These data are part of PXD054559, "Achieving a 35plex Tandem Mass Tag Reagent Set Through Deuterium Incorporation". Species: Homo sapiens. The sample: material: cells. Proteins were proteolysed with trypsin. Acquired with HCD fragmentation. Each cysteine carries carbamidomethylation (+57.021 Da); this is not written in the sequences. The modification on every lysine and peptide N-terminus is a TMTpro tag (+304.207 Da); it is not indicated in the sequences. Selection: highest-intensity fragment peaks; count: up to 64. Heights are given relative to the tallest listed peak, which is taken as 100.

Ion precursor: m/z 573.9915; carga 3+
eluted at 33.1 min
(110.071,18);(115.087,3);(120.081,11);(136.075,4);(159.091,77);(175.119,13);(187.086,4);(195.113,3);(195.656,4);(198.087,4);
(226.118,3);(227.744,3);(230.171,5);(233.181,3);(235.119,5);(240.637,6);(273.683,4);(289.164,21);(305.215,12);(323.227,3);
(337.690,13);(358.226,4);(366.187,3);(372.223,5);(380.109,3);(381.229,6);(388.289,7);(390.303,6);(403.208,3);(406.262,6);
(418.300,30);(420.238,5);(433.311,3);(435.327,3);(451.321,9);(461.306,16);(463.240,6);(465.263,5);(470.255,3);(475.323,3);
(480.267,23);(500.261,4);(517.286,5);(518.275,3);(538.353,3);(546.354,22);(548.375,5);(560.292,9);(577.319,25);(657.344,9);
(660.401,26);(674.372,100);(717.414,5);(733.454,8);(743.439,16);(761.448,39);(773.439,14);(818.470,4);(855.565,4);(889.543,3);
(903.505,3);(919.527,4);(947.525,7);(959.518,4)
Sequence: IQNTWVPPPHAR, probability 99%
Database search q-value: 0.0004 | Protein match: SR-related and CTD-associated factor 8 (SCAF8, Q9UPN6) | Position in protein: 1183-1194 | Taxon: Homo sapiens | Order not shown by the fragments: P9-A11
Peak labels: 110.071: H immonium; 159.091: W immonium; 175.119: y1; 195.113: int(PP); 235.119: int(PH); 240.637: y4++; 289.164: y5++; 305.215: whole tag; 337.690: y6++; 366.187: y3-NH3; 390.303: a1; 403.208: int(PPHA); 418.300: b1; 463.240: y4-NH3; 480.267: y4; 500.261: int(PPPHA); 546.354: b2; 560.292: y5-NH3; 577.319: y5; 657.344: y6-NH3; 660.401: b3; 674.372: y6; 733.454: a4; 743.439: b4-H2O; 761.448: b4; 773.439: y7; 919.527: a5; 947.525: b5; 959.518: y8